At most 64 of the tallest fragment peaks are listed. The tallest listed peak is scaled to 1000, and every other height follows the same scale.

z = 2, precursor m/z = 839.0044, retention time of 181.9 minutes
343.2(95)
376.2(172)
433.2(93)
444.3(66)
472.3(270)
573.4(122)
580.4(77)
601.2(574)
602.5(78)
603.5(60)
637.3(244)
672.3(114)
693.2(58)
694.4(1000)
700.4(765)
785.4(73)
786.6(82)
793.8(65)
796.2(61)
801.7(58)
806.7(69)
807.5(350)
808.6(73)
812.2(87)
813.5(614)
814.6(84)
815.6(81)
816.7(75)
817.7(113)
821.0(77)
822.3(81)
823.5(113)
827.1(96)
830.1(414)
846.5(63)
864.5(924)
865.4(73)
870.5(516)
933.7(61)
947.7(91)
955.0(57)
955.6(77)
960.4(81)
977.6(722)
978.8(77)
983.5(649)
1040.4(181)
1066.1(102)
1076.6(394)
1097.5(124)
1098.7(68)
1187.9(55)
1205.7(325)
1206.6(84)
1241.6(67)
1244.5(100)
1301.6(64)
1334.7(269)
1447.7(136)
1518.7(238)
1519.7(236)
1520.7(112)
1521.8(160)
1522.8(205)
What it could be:
1. [TMT6plex]-LEEVIGIGGFGK[TMT6plex] (prob. 0.99)
Modifications: a TMT 6/10/11-plex tag on the N-terminus and a TMT 6/10/11-plex tag on K12
Precursor error: +1.7 ppm
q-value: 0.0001
Protein match: Mitogen-activated protein kinase kinase kinase 11 (MAP3K11, Q16584)
Protein positions: 119-130
Stretches of unproven order: none
Identified fragments: y(1) = 376.2; y(2) = 433.2; y(3) = 580.4; y(4) = 637.3; y(5) = 694.4; y(6) = 807.5; y(7) = 864.5; y(8) = 977.6; y(9) = 1076.6; y(10) = 1205.7; y(11) = 1334.7; b(1) = 343.2; b(2) = 472.3; b(3) = 601.2; b(4) = 700.4; b(5) = 813.5; b(6) = 870.5; b(7) = 983.5; b(8) = 1040.4; b(9) = 1097.5; b(10) = 1244.5; b(11) = 1301.6; y(7)-18 = 846.5; a(2) = 444.3; a(3) = 573.4; a(4) = 672.3; a(5) = 785.4; a(7) = 955.6; p-18(2+) = 830.1; y(6) M+1 = 808.6; b(5) M+1 = 814.6; y(7) M+1 = 865.4; b(9) M+1 = 1098.7; y(10) M+1 = 1206.6

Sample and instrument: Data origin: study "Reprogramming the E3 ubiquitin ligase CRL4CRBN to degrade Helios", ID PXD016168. This one is from Homo sapiens. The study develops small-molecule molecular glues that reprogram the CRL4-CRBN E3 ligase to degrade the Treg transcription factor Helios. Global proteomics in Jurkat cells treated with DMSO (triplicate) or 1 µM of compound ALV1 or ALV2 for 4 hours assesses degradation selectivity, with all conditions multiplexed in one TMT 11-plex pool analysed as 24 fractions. Experimental condition: run type: fraction series; strain: Jurkat; material: cells; health: T-cell acute lymphoblastic leukemia cell line; time: 4 hours; tmt channels: vehicle (DMSO) x3, ALV1 1 µM, ALV2 1 µM; fraction: 6. For digestion, trypsin was used. Peptides were fragmented with CID and the spectra were recorded on Orbitrap Fusion Lumos. Fragment tolerance: 0.5 m/z.